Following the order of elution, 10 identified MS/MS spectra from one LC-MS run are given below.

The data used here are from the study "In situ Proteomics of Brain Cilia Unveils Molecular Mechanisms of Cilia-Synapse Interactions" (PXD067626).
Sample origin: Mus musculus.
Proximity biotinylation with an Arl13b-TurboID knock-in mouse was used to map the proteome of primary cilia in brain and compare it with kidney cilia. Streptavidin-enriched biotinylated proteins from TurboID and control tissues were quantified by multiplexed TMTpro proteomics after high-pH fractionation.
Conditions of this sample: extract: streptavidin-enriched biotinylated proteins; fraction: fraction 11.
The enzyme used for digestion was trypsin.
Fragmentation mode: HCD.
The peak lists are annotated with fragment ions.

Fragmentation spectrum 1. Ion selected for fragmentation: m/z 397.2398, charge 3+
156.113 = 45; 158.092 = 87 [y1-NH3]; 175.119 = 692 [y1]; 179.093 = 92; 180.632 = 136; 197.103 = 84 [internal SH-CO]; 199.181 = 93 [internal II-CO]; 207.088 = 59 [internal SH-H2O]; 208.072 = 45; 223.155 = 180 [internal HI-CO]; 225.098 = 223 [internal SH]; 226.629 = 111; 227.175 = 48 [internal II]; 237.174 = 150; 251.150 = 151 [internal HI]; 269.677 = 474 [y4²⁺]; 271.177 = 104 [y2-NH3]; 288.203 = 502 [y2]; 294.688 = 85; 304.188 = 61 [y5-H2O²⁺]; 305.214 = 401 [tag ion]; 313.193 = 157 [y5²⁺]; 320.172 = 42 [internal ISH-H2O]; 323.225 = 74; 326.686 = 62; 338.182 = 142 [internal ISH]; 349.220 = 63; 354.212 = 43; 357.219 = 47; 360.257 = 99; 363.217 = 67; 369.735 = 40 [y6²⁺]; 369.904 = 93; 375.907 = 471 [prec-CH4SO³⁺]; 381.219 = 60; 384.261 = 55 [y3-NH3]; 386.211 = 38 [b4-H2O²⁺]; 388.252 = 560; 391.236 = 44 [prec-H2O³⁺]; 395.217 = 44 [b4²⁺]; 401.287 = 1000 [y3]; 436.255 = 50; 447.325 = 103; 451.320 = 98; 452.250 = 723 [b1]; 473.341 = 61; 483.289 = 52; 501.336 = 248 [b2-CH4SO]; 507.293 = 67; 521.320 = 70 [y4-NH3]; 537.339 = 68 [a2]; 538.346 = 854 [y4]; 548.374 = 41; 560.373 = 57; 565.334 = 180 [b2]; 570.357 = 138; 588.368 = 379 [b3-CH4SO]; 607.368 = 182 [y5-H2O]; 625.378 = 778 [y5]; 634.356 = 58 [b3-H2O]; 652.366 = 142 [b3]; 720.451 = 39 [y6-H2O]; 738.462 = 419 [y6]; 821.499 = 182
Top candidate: [+304.2071]-M[+15.9949]ISHIIR (confidence 0.99)
Modified residues: a TMTpro tag on the N-terminus and oxidation on M1 | Precursor mass error: +0.2 ppm | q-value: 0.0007

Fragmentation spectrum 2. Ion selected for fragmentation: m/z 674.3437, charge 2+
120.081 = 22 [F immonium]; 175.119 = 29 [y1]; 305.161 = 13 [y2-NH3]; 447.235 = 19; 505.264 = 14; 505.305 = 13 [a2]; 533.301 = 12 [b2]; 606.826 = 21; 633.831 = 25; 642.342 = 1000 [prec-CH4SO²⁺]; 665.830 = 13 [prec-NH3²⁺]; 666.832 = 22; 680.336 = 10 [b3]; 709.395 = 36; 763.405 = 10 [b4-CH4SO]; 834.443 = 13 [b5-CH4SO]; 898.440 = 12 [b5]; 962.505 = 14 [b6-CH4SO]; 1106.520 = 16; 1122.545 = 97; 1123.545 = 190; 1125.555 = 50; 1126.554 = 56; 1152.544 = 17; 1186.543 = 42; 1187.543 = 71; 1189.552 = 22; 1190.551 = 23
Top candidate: [+304.2071]-NNM[+15.9949]FAQFR (confidence 0.90)
Modified residues: a TMTpro tag on the N-terminus and oxidation on M3 | Precursor mass error: +0.2 ppm | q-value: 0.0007

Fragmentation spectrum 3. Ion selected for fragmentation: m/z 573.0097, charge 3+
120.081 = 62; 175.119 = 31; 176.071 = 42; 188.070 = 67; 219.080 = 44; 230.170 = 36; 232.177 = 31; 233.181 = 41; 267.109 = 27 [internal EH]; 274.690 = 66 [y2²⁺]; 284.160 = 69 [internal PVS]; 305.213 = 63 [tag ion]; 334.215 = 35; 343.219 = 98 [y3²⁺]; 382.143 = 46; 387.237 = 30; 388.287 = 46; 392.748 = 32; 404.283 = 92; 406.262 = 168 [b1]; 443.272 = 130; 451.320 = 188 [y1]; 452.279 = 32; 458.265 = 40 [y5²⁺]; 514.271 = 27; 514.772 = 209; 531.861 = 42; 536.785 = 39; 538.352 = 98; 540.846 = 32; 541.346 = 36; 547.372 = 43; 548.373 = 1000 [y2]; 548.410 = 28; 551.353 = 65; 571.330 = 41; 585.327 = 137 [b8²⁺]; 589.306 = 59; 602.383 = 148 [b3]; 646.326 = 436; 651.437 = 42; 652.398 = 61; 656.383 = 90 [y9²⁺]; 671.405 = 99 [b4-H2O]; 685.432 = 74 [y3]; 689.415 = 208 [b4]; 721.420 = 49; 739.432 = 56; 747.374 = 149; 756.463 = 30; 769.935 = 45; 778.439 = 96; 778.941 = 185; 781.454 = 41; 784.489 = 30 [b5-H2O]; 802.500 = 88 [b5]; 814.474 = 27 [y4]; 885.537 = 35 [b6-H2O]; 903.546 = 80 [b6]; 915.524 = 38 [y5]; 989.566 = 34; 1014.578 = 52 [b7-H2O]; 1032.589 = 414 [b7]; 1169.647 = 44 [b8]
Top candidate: [+304.2071]-TPVSITEHPK[+304.2071] (confidence 0.99)
Modified residues: a TMTpro tag on the N-terminus and a TMTpro tag on K10 | Precursor mass error: +0.3 ppm | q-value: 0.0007

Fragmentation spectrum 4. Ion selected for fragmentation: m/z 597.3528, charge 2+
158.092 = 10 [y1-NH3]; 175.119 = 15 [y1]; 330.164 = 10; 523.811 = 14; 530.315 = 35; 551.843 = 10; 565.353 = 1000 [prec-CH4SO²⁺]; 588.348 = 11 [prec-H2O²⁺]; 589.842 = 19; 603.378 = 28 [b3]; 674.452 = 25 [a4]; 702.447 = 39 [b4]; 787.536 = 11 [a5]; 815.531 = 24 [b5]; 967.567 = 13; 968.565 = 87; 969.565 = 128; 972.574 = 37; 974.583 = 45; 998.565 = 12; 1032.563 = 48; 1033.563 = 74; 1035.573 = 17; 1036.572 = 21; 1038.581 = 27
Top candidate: [+304.2071]-GLQVLM[+15.9949]GR (confidence 0.90)
Modified residues: a TMTpro tag on the N-terminus and oxidation on M6 | Precursor mass error: -1.0 ppm | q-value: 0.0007

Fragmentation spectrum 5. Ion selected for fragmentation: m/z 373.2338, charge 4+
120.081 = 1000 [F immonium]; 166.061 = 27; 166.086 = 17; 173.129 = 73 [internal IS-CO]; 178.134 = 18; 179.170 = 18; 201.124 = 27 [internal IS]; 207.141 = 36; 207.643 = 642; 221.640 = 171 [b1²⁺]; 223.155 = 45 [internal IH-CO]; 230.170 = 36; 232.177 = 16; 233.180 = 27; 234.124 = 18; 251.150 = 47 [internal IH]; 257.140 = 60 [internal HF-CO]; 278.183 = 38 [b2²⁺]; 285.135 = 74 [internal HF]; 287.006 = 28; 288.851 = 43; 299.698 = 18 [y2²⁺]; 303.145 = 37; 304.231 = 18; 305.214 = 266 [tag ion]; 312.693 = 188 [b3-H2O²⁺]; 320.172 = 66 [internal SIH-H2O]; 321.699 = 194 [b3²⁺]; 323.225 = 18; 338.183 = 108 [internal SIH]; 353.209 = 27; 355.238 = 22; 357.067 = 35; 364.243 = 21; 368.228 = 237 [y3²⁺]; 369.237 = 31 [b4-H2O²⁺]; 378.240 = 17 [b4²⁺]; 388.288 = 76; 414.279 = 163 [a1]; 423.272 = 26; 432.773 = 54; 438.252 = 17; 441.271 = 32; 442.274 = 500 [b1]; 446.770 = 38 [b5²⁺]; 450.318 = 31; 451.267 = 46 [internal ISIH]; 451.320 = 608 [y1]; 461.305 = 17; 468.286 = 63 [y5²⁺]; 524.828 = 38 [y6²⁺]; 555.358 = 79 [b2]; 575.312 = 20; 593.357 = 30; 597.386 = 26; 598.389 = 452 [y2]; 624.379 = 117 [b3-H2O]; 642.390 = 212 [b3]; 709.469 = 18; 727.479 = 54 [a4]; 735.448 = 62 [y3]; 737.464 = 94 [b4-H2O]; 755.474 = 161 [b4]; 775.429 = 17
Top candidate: [+304.2071]-HISIHFK[+304.2071] (confidence 0.99)
Modified residues: a TMTpro tag on the N-terminus and a TMTpro tag on K7 | Precursor mass error: -0.1 ppm | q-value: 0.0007

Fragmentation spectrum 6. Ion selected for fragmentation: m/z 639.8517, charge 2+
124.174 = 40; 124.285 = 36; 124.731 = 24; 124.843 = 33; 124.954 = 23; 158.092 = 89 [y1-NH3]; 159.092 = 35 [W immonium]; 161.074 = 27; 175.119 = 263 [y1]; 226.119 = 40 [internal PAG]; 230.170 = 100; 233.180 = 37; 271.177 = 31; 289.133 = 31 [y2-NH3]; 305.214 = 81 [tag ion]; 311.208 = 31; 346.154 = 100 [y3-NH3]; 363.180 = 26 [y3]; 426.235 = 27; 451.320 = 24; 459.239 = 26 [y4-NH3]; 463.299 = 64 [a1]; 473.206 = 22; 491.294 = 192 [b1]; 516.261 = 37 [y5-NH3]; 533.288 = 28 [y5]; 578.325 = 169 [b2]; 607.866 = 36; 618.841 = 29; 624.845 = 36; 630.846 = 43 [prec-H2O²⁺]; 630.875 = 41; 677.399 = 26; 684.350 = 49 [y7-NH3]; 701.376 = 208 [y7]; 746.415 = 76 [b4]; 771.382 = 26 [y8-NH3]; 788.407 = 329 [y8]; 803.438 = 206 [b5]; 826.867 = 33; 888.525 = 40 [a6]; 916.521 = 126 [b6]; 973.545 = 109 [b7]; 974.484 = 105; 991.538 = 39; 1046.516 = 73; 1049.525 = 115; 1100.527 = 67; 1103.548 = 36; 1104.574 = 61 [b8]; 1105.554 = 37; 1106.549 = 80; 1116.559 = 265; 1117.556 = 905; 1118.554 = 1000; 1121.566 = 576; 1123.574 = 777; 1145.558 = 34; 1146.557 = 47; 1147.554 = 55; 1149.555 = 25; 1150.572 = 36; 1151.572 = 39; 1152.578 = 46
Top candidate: [+304.2071]-WSPAGIGMR (confidence 0.99)
Modified residues: a TMTpro tag on the N-terminus | Precursor mass error: +1.0 ppm | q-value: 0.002

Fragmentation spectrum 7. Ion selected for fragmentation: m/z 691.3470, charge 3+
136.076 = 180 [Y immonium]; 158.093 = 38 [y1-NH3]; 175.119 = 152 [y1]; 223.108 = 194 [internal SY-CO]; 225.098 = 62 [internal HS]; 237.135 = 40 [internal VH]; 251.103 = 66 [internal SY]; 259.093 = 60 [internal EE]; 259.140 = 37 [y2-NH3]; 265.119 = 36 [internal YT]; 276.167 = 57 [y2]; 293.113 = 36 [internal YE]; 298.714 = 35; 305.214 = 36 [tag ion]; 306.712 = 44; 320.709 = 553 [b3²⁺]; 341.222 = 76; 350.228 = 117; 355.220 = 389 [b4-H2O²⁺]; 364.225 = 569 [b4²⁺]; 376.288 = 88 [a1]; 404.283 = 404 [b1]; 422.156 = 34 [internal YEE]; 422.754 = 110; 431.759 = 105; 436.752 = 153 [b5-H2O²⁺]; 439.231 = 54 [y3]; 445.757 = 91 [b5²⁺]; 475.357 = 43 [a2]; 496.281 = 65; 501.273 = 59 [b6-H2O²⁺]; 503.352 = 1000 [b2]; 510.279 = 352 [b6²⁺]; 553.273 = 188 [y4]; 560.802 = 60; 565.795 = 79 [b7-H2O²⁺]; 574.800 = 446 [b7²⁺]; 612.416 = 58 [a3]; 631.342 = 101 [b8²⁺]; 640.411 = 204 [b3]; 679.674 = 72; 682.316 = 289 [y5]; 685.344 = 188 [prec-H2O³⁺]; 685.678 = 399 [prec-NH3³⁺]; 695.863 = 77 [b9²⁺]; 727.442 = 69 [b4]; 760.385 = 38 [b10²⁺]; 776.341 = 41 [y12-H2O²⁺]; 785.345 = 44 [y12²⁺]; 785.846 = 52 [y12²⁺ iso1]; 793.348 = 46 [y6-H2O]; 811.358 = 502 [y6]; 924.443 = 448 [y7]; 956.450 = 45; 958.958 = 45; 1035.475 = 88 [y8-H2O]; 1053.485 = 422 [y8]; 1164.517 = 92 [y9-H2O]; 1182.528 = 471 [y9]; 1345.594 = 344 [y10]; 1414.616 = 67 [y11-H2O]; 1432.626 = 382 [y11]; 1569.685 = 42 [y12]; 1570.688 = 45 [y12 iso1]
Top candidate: [+304.2071]-VVHSYEELEENYTR (confidence 0.99)
Modified residues: a TMTpro tag on the N-terminus | Precursor mass error: +0.4 ppm | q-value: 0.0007

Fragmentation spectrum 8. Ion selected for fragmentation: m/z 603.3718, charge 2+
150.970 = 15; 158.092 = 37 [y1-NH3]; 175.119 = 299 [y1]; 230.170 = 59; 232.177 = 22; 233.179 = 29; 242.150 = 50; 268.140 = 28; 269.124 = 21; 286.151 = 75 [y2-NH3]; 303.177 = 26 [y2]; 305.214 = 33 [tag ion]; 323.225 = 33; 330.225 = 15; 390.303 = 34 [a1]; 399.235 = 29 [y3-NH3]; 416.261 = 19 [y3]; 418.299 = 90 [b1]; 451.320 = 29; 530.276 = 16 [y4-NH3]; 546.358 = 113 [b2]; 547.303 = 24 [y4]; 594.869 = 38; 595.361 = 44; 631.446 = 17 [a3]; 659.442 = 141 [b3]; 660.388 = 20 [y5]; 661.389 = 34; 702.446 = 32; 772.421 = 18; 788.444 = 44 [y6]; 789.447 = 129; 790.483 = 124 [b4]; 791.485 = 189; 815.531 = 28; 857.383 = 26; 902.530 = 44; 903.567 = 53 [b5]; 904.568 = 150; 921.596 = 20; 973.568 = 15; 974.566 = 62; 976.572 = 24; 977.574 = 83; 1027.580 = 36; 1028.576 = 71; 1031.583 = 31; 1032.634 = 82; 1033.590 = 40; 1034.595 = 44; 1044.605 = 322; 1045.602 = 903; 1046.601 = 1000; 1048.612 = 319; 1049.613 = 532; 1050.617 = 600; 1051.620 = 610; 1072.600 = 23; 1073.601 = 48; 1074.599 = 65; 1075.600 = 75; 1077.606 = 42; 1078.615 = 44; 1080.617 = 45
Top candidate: [+304.2071]-LQIMLQR (confidence 0.99)
Modified residues: a TMTpro tag on the N-terminus | Precursor mass error: +0.3 ppm | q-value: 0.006

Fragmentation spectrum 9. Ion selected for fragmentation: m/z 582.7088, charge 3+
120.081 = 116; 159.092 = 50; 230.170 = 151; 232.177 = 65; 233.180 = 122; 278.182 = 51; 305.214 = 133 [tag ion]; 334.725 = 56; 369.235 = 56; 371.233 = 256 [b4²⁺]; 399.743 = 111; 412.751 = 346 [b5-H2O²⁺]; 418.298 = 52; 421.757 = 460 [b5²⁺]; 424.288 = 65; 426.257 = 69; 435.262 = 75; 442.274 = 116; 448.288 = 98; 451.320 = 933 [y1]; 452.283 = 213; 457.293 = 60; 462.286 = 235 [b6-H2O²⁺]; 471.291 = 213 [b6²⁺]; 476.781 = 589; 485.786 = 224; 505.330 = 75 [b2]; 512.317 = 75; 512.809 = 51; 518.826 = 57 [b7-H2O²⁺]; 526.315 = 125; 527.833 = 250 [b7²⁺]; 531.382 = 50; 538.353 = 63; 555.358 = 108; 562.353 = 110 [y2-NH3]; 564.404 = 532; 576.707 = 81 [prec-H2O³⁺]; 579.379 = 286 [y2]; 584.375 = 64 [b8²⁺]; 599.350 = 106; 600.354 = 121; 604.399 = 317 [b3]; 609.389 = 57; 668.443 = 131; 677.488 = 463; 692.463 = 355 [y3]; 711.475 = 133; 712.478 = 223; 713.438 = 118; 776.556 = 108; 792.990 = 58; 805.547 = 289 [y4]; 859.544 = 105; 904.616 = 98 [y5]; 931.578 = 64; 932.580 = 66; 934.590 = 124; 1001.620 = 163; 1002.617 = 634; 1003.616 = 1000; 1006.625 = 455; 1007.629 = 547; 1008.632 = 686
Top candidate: [+304.2071]-SLVHTVLLQK[+304.2071] (confidence 0.98)
Modified residues: a TMTpro tag on the N-terminus and a TMTpro tag on K10 | Precursor mass error: -0.8 ppm | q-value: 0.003

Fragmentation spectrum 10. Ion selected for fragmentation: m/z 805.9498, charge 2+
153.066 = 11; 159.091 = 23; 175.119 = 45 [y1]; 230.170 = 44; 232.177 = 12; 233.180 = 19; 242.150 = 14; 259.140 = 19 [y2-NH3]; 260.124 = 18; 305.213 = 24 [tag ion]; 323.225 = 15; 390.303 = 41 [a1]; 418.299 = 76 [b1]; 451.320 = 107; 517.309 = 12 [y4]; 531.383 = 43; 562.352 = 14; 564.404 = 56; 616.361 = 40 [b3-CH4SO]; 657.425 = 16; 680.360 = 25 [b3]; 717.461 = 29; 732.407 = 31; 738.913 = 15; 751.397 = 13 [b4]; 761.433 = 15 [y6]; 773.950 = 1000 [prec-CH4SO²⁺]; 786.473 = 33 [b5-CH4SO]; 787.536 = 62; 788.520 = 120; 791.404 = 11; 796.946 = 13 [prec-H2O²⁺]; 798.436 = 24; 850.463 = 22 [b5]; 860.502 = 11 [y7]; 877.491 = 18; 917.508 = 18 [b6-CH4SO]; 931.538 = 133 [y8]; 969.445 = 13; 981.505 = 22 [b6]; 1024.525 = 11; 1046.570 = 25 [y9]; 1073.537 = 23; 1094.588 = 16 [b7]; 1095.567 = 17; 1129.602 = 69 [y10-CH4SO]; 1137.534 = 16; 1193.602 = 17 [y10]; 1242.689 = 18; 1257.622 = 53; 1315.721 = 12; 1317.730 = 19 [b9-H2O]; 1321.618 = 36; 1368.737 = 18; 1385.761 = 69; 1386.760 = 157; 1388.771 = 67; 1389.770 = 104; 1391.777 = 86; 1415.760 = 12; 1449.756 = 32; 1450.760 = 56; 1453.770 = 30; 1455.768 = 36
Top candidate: [+304.2071]-LM[+15.9949]DAVMLQLTR (confidence 0.99)
Modified residues: a TMTpro tag on the N-terminus and oxidation on M2 | Precursor mass error: -0.4 ppm | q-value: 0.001